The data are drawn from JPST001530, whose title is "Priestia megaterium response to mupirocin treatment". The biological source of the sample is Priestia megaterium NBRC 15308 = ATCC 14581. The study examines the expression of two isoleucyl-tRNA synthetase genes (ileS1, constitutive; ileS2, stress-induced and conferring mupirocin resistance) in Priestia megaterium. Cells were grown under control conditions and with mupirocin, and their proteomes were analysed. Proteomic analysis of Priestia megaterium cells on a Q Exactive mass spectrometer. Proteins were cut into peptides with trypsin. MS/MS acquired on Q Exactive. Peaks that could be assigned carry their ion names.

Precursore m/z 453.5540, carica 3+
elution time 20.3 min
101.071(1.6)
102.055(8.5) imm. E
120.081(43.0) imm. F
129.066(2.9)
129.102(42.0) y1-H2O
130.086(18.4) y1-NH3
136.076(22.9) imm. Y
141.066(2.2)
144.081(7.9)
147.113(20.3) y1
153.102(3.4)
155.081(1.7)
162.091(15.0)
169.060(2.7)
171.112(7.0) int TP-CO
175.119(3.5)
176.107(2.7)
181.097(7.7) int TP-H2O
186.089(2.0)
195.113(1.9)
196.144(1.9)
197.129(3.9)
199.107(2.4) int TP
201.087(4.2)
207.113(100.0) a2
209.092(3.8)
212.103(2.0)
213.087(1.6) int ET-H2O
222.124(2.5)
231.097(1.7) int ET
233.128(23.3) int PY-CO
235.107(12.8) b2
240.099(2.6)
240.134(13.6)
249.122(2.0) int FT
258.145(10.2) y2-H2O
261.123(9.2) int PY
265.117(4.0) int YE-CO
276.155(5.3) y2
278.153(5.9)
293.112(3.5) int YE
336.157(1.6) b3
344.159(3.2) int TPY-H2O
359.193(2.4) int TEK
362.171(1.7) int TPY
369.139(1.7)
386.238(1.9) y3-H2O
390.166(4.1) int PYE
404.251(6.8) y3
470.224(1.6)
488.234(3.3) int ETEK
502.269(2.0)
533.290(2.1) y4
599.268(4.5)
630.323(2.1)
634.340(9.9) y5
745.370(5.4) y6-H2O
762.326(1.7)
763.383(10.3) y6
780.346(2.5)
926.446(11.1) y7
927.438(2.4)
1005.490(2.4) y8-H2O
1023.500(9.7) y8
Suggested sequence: SFTPYETEKEK, 99%
Mods: none
Formula: C61H91N13O22
Monoisotopic mass: 1357.6402 Da
Intensity explained: 80%
Organism: Priestia megaterium
Order taken from the database: S1-F2